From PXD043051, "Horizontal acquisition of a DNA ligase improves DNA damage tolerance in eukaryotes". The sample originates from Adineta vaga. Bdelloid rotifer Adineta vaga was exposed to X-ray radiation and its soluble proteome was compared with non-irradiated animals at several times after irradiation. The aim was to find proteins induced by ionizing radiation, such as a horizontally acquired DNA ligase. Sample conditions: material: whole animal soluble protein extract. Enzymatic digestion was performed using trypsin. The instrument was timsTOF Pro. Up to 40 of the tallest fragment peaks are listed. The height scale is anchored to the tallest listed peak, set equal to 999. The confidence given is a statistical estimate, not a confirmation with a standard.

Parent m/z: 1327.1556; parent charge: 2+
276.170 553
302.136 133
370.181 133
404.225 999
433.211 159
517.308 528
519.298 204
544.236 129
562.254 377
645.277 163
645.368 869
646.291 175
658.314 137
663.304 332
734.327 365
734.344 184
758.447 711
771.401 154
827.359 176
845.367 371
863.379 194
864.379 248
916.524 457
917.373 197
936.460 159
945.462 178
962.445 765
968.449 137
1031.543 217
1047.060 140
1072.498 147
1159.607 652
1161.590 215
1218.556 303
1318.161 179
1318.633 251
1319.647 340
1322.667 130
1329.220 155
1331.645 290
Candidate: EGDLFTAEVQQIYQDGTLQLQTR
Conf.: almost certain, 99%
PTMs: none | Formula: C115H181N31O41 | Precursor error: -2.4 ppm | Matched intensity: 74% | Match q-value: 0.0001 | Neutral mass: 2652.297 Da | Order not shown by the fragments: E1-F5, G16-T17, T22-R23
Peak assignments:
276.170 y2
302.136 int TAE
404.225 y3
433.211 int GDLF
517.308 y4
544.236 b5-H2O
562.254 b5
645.277 b6-H2O
645.368 y5
663.304 b6
734.344 b7
758.447 y6
845.367 b8-H2O
863.379 b8
916.524 y8
962.445 b9
1031.543 y9
1072.498 b10-H2O
1159.607 y10
1218.556 b11
1318.161 prec-H2O++
1318.633 prec-NH3++
1322.667 y11
1331.645 b12